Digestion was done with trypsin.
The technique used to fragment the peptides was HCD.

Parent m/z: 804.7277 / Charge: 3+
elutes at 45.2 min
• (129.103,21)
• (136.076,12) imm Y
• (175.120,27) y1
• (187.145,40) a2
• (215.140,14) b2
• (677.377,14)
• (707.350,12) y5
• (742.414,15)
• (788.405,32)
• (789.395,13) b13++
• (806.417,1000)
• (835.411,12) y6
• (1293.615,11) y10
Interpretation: TLEQLENYKN(+0.98)ETIQFEQQR (80%)
Precursor neutral mass: 2411.161 Da